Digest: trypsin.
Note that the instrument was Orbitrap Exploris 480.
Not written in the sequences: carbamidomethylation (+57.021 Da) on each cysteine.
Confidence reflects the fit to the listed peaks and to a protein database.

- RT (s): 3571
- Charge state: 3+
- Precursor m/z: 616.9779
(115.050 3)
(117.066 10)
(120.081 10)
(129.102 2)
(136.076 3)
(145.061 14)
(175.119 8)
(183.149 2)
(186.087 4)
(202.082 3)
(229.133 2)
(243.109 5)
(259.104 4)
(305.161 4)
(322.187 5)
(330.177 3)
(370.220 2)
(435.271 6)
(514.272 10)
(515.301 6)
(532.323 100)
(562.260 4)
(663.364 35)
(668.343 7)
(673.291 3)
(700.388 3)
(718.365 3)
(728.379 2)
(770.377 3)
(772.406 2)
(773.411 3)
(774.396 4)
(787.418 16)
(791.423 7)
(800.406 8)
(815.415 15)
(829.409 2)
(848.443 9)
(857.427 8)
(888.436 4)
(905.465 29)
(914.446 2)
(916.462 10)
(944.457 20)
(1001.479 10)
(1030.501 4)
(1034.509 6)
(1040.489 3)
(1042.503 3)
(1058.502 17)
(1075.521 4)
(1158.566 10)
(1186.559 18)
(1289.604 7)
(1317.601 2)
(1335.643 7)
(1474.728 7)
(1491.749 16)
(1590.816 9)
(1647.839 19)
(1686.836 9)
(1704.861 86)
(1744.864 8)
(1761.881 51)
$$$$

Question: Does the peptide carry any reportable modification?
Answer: No reportable modification.

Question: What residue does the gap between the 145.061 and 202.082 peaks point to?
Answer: For a gap of 57.021, the match is glycine (G), with residue mass 57.021.

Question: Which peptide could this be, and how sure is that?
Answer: SGGGVRPGFEGGQMPLFR
How sure: 0.99

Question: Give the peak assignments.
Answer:
532.323 y4
1704.861 y16
1761.881 y17
663.364 y5
905.465 y8
944.457 b10
1647.839 y15
1186.559 b13
1058.502 b12
1491.749 y13
787.418 a9
815.415 b9
145.061 b2
1158.566 a13
1001.479 b11
120.081 F immonium
514.272 b6
117.066 a2
916.462 a10
1590.816 y14
1686.836 y16-H2O
848.443 y7
175.119 y1
1744.864 y17-NH3
791.423 y6
1474.728 y13-NH3
1335.643 y12
668.343 b8
1289.604 a14
515.301 y4-NH3
1034.509 y9
435.271 y3
243.109 int(GGQ)
322.187 y2
774.396 y6-NH3
186.087 int(GQ)
1030.501 a12
259.104 b4
305.161 y2-NH3
888.436 y8-NH3
115.050 int(GG)
1040.489 b12-H2O
202.082 b3
370.220 int(GGVR)
1317.601 b14